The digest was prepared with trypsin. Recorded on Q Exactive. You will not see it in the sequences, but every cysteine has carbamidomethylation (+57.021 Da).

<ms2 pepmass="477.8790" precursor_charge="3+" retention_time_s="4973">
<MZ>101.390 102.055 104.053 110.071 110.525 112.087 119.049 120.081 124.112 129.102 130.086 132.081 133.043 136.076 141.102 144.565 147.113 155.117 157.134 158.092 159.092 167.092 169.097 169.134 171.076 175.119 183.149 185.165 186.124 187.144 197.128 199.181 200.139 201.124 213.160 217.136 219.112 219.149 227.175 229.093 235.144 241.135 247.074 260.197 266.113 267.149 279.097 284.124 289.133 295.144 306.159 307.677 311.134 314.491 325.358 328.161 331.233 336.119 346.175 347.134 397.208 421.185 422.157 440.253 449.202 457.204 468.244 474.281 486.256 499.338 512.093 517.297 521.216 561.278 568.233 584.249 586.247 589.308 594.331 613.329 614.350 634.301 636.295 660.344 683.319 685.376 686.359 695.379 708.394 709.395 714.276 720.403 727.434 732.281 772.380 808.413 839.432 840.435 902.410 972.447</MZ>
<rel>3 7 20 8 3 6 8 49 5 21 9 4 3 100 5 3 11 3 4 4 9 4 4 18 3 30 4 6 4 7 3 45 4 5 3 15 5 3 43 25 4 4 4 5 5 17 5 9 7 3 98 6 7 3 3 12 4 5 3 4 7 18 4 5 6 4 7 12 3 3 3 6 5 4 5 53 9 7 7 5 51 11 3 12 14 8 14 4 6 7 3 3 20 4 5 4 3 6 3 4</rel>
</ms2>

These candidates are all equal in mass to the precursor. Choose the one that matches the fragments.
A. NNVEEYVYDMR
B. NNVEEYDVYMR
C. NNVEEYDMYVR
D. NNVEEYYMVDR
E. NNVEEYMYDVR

NNVEEYVYDMR, choice A.

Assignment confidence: almost certain, 99%
Fragment annotation: immonium E at 102.055; immonium M at 104.053; immonium R-17 at 112.087; immonium Y at 136.076; y1-17 at 158.092; y1 at 175.119; b2 at 229.093; y2-17 at 289.133; y2 at 306.159; b3-17 at 311.134; b3 at 328.161; y3 at 421.185; internal-EEY at 422.157; b4 at 457.204; b5-18 at 568.233; y4 at 584.249; b5 at 586.247; y5 at 683.319; b6-17 at 732.281